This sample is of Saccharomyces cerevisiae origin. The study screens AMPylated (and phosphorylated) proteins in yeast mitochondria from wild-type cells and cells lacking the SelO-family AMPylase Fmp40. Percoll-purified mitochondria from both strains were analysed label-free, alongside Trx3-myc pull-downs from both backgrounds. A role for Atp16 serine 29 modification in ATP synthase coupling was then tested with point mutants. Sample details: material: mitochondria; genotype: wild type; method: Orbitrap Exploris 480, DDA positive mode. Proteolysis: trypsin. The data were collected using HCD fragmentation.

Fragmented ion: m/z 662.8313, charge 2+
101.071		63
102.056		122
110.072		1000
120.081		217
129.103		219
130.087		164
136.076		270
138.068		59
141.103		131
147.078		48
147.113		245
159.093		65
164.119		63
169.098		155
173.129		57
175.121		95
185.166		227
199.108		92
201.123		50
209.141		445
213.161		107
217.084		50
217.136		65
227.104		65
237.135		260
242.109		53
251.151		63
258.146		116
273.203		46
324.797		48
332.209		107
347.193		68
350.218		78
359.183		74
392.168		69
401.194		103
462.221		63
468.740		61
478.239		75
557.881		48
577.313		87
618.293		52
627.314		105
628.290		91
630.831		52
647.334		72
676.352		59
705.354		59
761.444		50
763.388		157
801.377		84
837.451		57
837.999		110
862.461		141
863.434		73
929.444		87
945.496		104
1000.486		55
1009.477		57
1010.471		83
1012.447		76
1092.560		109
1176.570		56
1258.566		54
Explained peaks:
* 147.113 = y1
* 347.193 = y3
* 462.221 = y4
* 676.352 = y6
* 763.388 = y7
* 862.461 = y8
* 1009.477 = y9
* 627.314 = y11++
* 169.098 = b2
* 863.434 = b8
* 129.103 = y1-H2O
* 130.087 = y1-NH3
* 258.146 = y2-H2O
* 945.496 = y9-CH4SO
* 1092.560 = y10-CH4SO
* 141.103 = a2
* 630.831 = precursor-CH4SO++
* 102.056 = imm. E
* 120.081 = imm. F
Candidates:
  APFM[Oxidation]VSTIDAEK [99%]
Modified residues: oxidation on M4
Intensity explained: 32%
Bonds covered: 9 of 11
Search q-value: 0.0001
Protein: Proline dehydrogenase, mitochondrial (PUT1, P09368)